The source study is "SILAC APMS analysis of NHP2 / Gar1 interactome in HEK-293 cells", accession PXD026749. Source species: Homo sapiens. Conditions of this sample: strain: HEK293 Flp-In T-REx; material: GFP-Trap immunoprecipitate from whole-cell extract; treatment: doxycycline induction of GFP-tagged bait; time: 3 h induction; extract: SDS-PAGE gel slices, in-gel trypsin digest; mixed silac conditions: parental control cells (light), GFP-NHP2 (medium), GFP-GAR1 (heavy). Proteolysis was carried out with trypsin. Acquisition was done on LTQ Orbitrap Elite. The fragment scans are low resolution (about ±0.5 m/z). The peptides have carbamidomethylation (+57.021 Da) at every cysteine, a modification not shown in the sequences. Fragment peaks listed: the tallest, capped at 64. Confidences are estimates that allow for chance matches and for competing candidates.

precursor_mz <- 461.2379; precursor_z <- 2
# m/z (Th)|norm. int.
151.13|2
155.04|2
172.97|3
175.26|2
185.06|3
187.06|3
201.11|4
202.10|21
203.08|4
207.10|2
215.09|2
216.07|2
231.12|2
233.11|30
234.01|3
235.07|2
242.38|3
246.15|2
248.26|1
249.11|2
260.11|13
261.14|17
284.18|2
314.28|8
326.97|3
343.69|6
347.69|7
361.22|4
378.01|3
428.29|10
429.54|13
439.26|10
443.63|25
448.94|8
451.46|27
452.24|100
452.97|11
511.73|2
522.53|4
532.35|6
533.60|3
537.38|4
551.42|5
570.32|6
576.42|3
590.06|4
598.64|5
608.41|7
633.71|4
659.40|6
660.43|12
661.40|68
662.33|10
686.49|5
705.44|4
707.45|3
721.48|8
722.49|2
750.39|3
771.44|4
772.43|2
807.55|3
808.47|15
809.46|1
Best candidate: LFEM[Oxidation]AYK[Label:2H(4)], firm
Chemical formula: C43H60[2H]4N8O12S
Calculated monoisotopic mass: 920.4615 Da
Intensity explained: 49%
Cleavages seen: 6 of 6
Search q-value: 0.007
Species: Homo sapiens
What each peak is:
a2 233.11
b2 261.14
y2 314.28
parent-H2O(2+) 452.24
y4 532.35
b4 537.38
b5 608.41
y5 661.40
y5 M+1 662.33
b6 771.44
b6 M+1 772.43
y6 808.47
y6 M+1 809.46